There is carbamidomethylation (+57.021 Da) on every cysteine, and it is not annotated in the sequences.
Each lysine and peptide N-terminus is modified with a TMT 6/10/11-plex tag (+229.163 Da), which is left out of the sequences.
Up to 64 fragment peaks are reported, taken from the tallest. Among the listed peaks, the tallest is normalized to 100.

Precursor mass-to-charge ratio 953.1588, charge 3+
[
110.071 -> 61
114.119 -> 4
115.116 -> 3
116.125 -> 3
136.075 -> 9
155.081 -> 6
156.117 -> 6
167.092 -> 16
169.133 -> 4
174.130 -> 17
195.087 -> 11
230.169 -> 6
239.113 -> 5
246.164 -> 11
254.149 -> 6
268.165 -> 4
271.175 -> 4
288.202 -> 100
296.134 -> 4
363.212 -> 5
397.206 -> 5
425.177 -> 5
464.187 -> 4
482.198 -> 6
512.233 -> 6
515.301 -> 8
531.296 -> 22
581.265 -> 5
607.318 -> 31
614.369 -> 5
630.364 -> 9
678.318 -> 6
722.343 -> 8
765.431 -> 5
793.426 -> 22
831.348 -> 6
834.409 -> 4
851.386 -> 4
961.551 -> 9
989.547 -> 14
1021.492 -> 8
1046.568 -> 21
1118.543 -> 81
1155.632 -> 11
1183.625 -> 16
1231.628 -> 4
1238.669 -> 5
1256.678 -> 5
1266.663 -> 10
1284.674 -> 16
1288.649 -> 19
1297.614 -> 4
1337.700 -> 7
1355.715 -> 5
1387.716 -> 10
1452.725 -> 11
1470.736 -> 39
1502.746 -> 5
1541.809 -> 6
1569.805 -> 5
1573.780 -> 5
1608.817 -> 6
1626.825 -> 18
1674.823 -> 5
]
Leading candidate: unassigned
Observed mass: 2856.455 Da

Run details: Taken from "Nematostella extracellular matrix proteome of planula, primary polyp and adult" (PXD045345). The sample under study is from Nematostella vectensis. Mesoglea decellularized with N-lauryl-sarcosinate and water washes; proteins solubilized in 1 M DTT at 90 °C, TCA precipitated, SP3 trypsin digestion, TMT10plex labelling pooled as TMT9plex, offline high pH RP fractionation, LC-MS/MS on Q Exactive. Conditions of this sample: material: decellularized mesoglea (extracellular matrix). Proteins were subjected to digestion with trypsin. Mass spectrometer used: Q Exactive.